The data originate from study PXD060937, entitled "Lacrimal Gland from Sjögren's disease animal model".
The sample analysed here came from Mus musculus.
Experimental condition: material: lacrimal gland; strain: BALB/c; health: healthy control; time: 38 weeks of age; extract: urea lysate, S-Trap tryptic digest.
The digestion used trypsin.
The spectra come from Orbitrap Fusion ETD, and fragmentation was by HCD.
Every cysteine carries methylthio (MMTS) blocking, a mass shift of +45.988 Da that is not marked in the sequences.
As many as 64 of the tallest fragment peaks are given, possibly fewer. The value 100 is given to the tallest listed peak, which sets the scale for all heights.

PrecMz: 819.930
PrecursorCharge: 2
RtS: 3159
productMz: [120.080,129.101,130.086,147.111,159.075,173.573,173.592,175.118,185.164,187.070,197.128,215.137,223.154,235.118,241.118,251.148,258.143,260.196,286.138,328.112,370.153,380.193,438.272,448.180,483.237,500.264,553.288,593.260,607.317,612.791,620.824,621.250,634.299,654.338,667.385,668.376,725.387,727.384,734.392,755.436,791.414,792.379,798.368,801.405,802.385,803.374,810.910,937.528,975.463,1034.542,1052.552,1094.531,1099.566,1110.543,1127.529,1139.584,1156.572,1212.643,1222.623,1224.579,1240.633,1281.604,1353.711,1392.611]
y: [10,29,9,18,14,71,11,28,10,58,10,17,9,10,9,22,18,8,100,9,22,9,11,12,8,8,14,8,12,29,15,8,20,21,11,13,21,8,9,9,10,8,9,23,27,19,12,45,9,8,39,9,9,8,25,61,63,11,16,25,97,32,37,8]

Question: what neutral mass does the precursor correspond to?
1637.845 Da. Working: subtract the proton mass 1.00728 from the m/z, then multiply by 2.

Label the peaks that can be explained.
y1+	147.111
y3+	438.272
y4+	553.288
y5+	654.338
y8+	937.528
y9+	1052.552
y10+	1139.584
y11+	1240.633
y11++	620.824
y12+	1353.711
b2+	187.070
b3+	286.138
b5+	500.264
y1-H2O+	129.101
y1-NH3+	130.086
y9-H2O+	1034.542
y11-H2O+	1222.623
a2+	159.075
a3+	258.143
precursor-H2O++	810.910
internal-IT-H2O	197.128
internal-IT	215.137

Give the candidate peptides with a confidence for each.
DAVITSN(deam)GLLTDKYK
Estimated confidence: high, 99%